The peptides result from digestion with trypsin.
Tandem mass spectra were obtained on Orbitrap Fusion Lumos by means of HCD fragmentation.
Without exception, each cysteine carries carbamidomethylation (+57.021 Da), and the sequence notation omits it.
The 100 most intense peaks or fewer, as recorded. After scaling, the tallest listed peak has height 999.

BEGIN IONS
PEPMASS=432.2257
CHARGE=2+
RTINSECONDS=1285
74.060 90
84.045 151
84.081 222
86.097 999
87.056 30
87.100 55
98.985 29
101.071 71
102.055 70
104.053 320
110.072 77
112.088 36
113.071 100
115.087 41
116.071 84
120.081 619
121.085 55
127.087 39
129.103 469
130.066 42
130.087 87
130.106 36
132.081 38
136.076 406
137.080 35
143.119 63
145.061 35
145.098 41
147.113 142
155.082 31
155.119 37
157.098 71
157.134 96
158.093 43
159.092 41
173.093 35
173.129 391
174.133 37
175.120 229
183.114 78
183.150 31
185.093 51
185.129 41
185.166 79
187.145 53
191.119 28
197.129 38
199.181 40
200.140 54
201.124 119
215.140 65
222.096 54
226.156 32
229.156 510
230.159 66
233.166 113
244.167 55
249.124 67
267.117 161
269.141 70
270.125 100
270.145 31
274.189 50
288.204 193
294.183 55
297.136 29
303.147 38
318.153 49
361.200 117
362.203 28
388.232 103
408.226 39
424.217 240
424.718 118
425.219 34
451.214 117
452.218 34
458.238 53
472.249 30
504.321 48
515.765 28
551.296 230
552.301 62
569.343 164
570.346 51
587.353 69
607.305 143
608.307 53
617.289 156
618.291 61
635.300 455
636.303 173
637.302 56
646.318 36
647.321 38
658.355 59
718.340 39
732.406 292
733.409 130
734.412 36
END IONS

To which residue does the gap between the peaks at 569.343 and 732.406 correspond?
Gap 163.063: tyrosine (Y), residue mass 163.063.

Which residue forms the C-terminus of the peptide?
Leucine or isoleucine, L/I.

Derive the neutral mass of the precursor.
Applying (m/z − 1.00728) × 2 yields 862.437 Da.

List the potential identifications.
MYRPSPL [strong, 95%]

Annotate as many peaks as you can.
y2 +PL (229.156); y5 +RPS (569.343); y6 +Y (732.406); b3 +MYR (451.214); b5 +PS (635.300); b5(2+) (318.153); b5-18 (617.289); a2 (267.117); a5 (607.305); imm(L/I) (86.097); imm(M) (104.053); imm(R-17) (112.088); imm(Y) (136.076); imm(L/I) iso1 (87.100); imm(Y) iso1 (137.080); y2 iso1 (230.159); b3 iso1 (452.218); y5 iso1 (570.346); a5 iso1 (608.307); b5-18 iso1 (618.291); b5 iso1 (636.303); b5 iso2 (637.302); y6 iso1 (733.409); y6 iso2 (734.412)

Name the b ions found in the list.
b3 and b5.

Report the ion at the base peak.
m/z 86.097 is due to imm(L/I), that is, the immonium ion of leucine or isoleucine.